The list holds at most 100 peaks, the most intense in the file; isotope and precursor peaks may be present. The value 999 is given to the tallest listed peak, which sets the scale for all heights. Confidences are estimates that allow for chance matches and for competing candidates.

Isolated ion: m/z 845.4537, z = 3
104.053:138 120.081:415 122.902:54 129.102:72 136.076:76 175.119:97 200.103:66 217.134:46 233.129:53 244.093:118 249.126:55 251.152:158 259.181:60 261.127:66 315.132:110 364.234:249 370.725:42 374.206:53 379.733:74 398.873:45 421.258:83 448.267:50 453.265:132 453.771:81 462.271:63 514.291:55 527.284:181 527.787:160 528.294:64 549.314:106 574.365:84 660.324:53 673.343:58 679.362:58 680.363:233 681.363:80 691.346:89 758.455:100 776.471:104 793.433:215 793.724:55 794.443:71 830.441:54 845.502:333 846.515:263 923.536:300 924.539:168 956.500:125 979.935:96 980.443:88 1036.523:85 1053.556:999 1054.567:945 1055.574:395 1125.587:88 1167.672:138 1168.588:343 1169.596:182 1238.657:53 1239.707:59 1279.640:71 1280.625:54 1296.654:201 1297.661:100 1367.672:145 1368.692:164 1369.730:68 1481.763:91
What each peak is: 104.053 imm M; 120.081 imm F; 136.076 imm Y; 175.119 y1; 200.103 int. AQ; 244.093 int. QD; 251.152 b2; 315.132 int. AQD; 364.234 b3; 374.206 int. PYL; 379.733 b7-H2O^2+; 421.258 y3; 453.265 b8-H2O^2+; 453.771 b8-H2O^2+ isotope; 462.271 b8^2+; 527.284 y8^2+; 527.787 y8^2+ isotope; 528.294 y8^2+ 2nd isotope; 549.314 y4; 574.365 b5; 680.363 y5; 681.363 y5 isotope; 691.346 int. PITTFM; 758.455 b7-H2O; 776.471 b7; 793.433 y6; 794.443 y6 isotope; 923.536 b8; 924.539 b8 isotope; 956.500 y7; 1036.523 y8-NH3; 1053.556 y8; 1054.567 y8 isotope; 1055.574 y8 2nd isotope; 1167.672 b10; 1168.588 y9; 1169.596 y9 isotope; 1279.640 y10-NH3; 1296.654 y10; 1297.661 y10 isotope; 1367.672 y11; 1481.763 b13
Call: LHIPITTFMIAQDPYLMQFVR, 0.99
Error: +6.6 ppm
Backbone bonds with an ion: 15 of 20
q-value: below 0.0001
Protein's organism: Cellulophaga lytica
Observed mass: 2533.339 Da
Order taken from the database: L1-H2, P4-I5, M9-I10, F19-V20

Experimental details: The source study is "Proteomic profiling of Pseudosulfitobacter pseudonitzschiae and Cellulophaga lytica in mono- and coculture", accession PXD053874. The study covers Cellulophaga lytica and Pseudosulfitobacter pseudonitzschiae. Recorded for this sample: material: cells from agar colonies; medium: RMAR agar (1.2% agar). Proteins were digested with trypsin. Mass spectrometer: Orbitrap Exploris 480. Fragmentation method: HCD.